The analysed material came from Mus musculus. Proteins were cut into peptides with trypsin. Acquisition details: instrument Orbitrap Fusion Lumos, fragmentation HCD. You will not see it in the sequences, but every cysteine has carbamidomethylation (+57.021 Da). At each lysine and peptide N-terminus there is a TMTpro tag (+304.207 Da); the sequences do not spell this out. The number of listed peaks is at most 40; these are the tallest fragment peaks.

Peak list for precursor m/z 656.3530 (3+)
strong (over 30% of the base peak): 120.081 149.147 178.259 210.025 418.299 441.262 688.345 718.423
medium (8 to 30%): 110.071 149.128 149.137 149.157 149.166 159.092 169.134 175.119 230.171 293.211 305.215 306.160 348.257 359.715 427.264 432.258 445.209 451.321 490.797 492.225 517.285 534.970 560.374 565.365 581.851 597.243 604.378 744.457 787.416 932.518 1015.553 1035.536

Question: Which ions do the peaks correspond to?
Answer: 175.119 y1, 306.160 y2, 492.225 y4, 688.345 y6, 787.416 y7, 1035.536 y9, 418.299 b1, 604.378 b2, 718.423 b3, 932.518 b5, 1015.553 b6-18, 120.081 imm(F), 159.092 imm(W), 305.215 tag ion

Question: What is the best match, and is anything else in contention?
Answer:
  LWNVDTFVPVGEMR, confident, 99%

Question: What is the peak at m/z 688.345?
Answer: m/z 688.345 is labelled y6, which refers to the last 6 residues (PVGEMR), charge 1+.

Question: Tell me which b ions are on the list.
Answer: b1, b2, b3 and b5.